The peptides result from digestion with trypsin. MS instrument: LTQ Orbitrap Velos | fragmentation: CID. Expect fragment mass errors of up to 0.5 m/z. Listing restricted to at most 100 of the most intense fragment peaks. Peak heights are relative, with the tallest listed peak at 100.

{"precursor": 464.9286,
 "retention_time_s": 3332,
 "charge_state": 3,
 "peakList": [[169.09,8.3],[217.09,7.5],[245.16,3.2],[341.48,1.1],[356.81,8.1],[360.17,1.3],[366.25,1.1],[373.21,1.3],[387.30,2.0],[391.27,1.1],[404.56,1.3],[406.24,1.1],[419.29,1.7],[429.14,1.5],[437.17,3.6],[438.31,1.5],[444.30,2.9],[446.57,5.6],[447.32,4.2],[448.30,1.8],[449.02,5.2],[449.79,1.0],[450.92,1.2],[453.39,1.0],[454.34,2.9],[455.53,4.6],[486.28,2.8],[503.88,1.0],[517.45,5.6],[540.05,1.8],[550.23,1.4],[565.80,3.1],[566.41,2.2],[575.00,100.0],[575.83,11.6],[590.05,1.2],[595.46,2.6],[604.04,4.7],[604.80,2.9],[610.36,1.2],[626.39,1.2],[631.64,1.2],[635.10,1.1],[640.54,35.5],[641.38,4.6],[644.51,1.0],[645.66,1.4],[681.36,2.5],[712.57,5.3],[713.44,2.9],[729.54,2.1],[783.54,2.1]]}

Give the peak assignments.
387.30  y3+
486.28  y4+
712.57  y6+
356.81  y6++
783.54  y7+
517.45  y9++
575.00  y10++
640.54  y11++
245.16  b2+
681.36  b6+
454.34  b8++
217.09  a2+
713.44  y6+ isotope

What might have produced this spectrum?
LMDLHAPEVIVR (0.99)

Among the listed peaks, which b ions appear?
b2, b6 and b8.